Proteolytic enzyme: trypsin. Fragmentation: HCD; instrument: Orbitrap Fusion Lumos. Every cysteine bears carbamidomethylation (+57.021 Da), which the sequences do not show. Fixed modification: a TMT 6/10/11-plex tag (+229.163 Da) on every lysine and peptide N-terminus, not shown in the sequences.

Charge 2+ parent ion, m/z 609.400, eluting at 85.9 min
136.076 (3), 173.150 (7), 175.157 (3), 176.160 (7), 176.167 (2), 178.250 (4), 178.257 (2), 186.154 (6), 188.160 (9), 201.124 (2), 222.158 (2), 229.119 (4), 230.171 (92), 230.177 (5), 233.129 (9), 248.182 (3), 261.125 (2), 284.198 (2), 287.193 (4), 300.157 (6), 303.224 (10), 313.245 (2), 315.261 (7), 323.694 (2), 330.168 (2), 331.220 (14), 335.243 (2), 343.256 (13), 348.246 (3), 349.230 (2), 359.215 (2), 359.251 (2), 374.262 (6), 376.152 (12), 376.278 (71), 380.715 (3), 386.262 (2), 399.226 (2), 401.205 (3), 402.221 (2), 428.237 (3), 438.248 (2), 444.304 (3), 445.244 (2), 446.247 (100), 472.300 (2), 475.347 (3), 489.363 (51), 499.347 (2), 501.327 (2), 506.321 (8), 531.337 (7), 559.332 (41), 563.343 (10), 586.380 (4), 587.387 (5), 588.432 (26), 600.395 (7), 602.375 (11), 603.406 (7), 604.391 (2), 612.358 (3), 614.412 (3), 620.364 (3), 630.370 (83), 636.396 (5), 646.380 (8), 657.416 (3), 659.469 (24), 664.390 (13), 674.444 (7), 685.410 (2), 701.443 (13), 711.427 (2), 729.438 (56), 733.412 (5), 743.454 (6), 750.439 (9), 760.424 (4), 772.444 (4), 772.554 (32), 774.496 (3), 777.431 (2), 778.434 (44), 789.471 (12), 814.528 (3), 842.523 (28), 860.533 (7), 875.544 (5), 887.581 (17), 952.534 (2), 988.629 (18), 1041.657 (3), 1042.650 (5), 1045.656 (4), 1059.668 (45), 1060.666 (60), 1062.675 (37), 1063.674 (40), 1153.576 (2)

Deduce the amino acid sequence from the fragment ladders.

Since the precursor at m/z 609.400 has charge 2+, its neutral mass is 1216.785 Da.

Beginning at water plus a proton (19.018), read the y ions from the C-terminus:
y1 376.278: +357.260 = K(+229.16)
y2 489.363: +113.085 = L/I
y3 588.432: +99.069 = V
y4 659.469: +71.037 = A
y5 772.554: +113.085 = L/I
y6 887.581: +115.027 = D
Step from the final y ion to the whole peptide (MH+): 330.21 = T with the terminal +229.16

Here is the b series, read from the N-terminus and starting from a proton (1.007):
b1 331.220: +330.213 = T with the terminal +229.16
b2 446.247: +115.027 = D
b3 559.332: +113.085 = L/I
b4 630.370: +71.038 = A
b5 729.438: +99.068 = V
b6 842.523: +113.085 = L/I
From the final b ion to the full peptide (MH+, water subtracted): 357.26 = K(+229.16)

Peptide: TDLAVLK | calculated mass: 1216.780 Da. Caveat: nothing in these steps tells L from I.

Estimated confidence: 0.90
Other possibilities: TDIAVLK 0.05
Matched peaks (first sequence):
446.247 → b2
230.171 → intact tag
630.370 → b4
376.278 → y1
729.438 → b5
489.363 → y2
559.332 → b3
772.554 → y5
842.523 → b6
588.432 → y3
659.469 → y4
887.581 → y6
331.220 → b1
701.443 → a5
602.375 → a4
303.224 → a1
600.395 → precursor-18(2+)
531.337 → a3
300.157 → int(DLA)
229.119 → int(DL)
814.528 → a6
428.237 → b2-18
612.358 → b4-18
399.226 → int(DLAV)
359.251 → y1-17
201.124 → int(DL-28)
711.427 → b5-18
284.198 → int(LAV)